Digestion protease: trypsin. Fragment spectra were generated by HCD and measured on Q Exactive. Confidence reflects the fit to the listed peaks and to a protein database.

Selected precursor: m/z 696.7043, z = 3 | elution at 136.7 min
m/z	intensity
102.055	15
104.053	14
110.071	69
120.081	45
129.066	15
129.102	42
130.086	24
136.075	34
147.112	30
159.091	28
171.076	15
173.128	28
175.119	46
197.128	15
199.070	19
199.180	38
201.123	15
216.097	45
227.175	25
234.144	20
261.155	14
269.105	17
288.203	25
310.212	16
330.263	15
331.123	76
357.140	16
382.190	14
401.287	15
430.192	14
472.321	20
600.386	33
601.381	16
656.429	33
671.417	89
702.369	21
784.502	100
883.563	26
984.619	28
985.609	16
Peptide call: TNDVAGDGTTTATVLAQALIR, very high, 99%
Calculated mass: 2087.0859 Da; Backbone bonds with an ion: 12 of 20; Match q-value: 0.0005; Neutral mass: 2087.091 Da; Stretches of unproven order: T1-N2, A5-A12
Peak annotations:
102.055	15	unassigned
104.053	14	unassigned
110.071	69	unassigned
120.081	45	unassigned
129.066	15	internal AG
129.102	42	unassigned
130.086	24	unassigned
136.075	34	unassigned
147.112	30	unassigned
159.091	28	unassigned
171.076	15	unassigned
173.128	28	internal TV-CO
175.119	46	y_1
197.128	15	unassigned
199.070	19	b_2-NH3
199.180	38	internal LI-CO
201.123	15	internal TV
216.097	45	b_2
227.175	25	internal LI
234.144	20	unassigned
261.155	14	unassigned
269.105	17	unassigned
288.203	25	y_2
310.212	16	unassigned
330.263	15	unassigned
331.123	76	b_3
357.140	16	unassigned
382.190	14	unassigned
401.287	15	y_3
430.192	14	b_4
472.321	20	y_4
600.386	33	y_5
601.381	16	unassigned
656.429	33	unassigned
671.417	89	y_6
702.369	21	unassigned
784.502	100	y_7
883.563	26	y_8
984.619	28	y_9
985.609	16	unassigned